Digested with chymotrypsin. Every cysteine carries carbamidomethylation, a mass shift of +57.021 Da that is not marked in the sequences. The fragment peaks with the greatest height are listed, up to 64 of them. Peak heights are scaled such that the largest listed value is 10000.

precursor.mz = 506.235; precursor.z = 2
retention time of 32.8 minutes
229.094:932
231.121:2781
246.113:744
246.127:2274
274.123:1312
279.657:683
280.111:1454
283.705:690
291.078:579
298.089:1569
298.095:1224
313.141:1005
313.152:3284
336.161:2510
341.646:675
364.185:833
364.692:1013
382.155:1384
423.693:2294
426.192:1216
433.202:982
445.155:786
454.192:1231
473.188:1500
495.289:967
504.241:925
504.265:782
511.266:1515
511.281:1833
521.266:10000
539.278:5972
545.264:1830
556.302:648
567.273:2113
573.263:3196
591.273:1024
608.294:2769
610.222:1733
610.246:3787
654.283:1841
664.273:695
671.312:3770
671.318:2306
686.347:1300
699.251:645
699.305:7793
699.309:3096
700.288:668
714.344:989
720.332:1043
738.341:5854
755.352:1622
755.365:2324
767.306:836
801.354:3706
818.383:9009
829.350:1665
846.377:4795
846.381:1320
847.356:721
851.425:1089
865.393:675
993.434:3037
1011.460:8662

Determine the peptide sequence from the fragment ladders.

Since the precursor at m/z 506.235 has charge 2+, its neutral mass is 1010.455 Da.

y ladder (C-terminus first), start = water + proton (19.018):
y2 313.152: +294.134 = possibly F + F
y3 473.188: +160.036 = C(+57.02)
y4 610.246: +137.058 = H
y5 738.341: +128.095 = K
y6 851.425: +113.084 = L/I
Mass difference, last y ion to MH+: 160.04 = C(+57.02)

b series, N-terminal end first, starting from the mass of a proton (1.007):
b2 274.123: +273.116 = a gap that may be C(+57.02) + L/I, or S + W (this step gives no order)
b4 539.278: +265.155 = a gap that may be H + K (this step gives no order)
b5 699.305: +160.027 = C(+57.02)
b6 846.377: +147.072 = F
From the final b ion to the whole peptide (MH+ minus water): 147.08 = F

Result: CLKHCFF, 1010.447 Da (calculated). The masses do not tell L from I, so that choice is not read from the ladders.

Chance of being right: 0.99
What each peak is:
246.127 → a2+
274.123 → b2+
313.152 → y2+
341.646 → b5-NH3++
423.693 → b6++
426.192 → internal KHC
473.188 → y3+
511.281 → a4+
521.266 → b4-H2O+
539.278 → b4+
573.263 → internal KHCF
610.246 → y4+
671.312 → a5+
699.305 → b5+
738.341 → y5+
818.383 → a6+
829.350 → b6-NH3+
846.377 → b6+
851.425 → y6+
1011.460 → prec+